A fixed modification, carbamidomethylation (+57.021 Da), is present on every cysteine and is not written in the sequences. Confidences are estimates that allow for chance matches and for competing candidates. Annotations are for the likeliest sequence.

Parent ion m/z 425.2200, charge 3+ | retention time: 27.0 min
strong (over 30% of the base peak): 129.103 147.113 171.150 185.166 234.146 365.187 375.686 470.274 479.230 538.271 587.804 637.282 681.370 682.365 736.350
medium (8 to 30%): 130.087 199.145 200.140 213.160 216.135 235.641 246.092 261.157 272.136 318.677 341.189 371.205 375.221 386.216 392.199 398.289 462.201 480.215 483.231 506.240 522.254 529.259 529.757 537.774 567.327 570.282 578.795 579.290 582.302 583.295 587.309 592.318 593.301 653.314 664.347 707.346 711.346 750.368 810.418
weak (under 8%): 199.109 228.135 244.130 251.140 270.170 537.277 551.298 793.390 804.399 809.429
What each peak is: 147.113: y1 | 234.146: y2 | 365.187: y3 | 480.215: y4 | 593.301: y5 | 707.346: y6 | 804.399: y7 | 538.271: y9 2+ | 587.804: y10 2+ | 199.145: b2 | 470.274: b4 | 235.641: b4 2+ | 567.327: b5 | 681.370: b6 | 341.189: b6 2+ | 129.103: y1-H2O | 130.087: y1-NH3 | 216.135: y2-H2O | 462.201: y4-H2O | 529.259: y9-H2O 2+ | 529.757: y9-NH3 2+ | 578.795: y10-H2O 2+ | 579.290: y10-NH3 2+ | 664.347: b6-NH3 | 171.150: a2 | 200.140: internal NL-CO | 228.135: internal NL | 272.136: internal RD | 371.205: internal VRD | 483.231: internal RDPN
Rank 1: VVRDPNLN(+0.98)MSK [75%]; VVRDPNLNMSK at M+1 [10%]
From protein: Potassium voltage-gated channel subfamily A member 10 (KCNA10, Q16322)
Species: Homo sapiens
Measured neutral mass: 1272.638 Da

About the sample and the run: In terms of species, the sample is from Homo sapiens. Digestion: trypsin. Fragmentation | HCD.